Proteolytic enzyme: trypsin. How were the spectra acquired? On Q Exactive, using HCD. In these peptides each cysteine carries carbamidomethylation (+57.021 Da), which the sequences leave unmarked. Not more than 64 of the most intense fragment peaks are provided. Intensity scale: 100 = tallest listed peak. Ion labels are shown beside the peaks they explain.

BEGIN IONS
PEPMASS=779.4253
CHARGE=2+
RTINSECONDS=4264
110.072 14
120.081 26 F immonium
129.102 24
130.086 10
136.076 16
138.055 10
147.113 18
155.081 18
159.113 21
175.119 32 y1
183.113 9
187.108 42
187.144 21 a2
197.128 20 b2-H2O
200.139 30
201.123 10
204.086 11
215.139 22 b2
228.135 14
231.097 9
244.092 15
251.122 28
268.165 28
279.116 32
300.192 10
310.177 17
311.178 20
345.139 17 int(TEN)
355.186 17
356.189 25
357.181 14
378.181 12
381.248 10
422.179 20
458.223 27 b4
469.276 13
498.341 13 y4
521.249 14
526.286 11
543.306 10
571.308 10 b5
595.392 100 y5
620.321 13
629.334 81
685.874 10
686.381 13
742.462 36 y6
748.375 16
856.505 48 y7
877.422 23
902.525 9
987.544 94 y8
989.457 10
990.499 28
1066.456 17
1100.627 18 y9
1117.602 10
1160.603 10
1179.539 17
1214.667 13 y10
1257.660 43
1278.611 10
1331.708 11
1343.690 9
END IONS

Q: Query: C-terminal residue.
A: Arginine [R].

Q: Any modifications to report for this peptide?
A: Nope.

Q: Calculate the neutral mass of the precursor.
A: The neutral mass is 1556.836 Da, from (m/z − 1.00728) × 2.

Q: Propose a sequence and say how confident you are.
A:
- LTENIMNFPPLIR (99%)

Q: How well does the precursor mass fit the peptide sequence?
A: The expected m/z is 779.4265, making the error -1.6 ppm.

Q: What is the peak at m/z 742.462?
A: mz=742.462; ion=y6; description=the last 6 residues (FPPLIR), charge 1+

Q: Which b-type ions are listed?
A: b2, b4 and b5.

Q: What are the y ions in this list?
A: y1, y4, y5, y6, y7, y8, y9 and y10.